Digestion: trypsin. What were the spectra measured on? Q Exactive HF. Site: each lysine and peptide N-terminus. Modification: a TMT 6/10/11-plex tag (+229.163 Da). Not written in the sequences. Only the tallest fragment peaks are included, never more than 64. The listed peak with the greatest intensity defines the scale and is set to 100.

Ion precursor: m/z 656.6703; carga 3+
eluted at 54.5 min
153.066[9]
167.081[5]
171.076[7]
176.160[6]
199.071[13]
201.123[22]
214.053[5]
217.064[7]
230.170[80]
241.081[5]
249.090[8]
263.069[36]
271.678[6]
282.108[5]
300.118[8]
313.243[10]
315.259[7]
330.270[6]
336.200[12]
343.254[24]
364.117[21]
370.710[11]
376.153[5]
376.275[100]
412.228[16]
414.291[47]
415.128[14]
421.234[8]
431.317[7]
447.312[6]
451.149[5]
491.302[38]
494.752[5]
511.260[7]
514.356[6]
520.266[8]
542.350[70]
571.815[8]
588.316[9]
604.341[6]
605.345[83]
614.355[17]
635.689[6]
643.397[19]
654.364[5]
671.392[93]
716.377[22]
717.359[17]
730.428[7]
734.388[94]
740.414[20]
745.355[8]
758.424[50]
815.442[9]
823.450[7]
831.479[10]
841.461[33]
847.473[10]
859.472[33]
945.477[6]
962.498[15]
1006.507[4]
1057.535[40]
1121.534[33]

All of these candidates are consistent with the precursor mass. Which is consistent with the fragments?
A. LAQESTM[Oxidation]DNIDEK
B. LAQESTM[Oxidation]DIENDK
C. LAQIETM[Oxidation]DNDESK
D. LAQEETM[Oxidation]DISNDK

Answer: B (LAQESTM[Oxidation]DIENDK). Count of matched b and y ions: 11 for A, 14 for B, 4 for C and 7 for D.

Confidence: secure
Marked peaks: 376.275 y1, 491.302 y2, 605.345 y3, 734.388 y4, 847.473 y5, 962.498 y6, 343.254 b1, 414.291 b2, 542.350 b3, 671.392 b4, 758.424 b5, 859.472 b6, 1006.507 b7, 1121.534 b8, 588.316 y3-NH3, 716.377 y4-H2O, 717.359 y4-NH3, 945.477 y6-NH3, 654.364 b4-NH3, 740.414 b5-H2O, 841.461 b6-H2O, 1057.535 b8-CH4SO, 315.259 a1, 514.356 a3, 643.397 a4, 730.428 a5, 831.479 a6, 249.090 int(TM[Oxidation]), 263.069 int(M[Oxidation]D), 364.117 int(TM[Oxidation]D), 376.153 int(M[Oxidation]DI), 451.149 int(STM[Oxidation]D), 230.170 whole tag